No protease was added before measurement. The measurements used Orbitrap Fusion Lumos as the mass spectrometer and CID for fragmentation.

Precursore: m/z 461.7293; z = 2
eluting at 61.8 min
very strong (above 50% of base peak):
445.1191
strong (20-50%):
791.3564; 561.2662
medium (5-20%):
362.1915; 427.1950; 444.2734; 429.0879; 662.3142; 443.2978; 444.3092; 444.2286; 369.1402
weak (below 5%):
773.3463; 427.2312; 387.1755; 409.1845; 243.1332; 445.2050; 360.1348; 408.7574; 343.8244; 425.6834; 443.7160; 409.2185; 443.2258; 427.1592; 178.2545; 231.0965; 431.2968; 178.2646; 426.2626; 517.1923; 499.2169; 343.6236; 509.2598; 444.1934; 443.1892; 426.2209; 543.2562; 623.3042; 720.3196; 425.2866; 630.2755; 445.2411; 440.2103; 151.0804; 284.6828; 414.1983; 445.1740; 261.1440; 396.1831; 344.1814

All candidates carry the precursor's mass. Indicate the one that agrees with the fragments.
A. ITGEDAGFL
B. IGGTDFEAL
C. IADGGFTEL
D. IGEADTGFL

Answer C: IADGGFTEL.

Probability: 99%
Peak labels:
* 243.13 = y2-H2O
* 261.14 = y2
* 344.18 = y3-H2O
* 362.19 = y3
* 396.18 = b5-H2O
* 414.20 = b5
* 509.26 = y4
* 543.26 = b6-H2O
* 561.27 = b6
* 623.30 = y6
* 662.31 = b7
* 720.32 = y7-H2O
* 773.35 = b8-H2O
* 791.36 = b8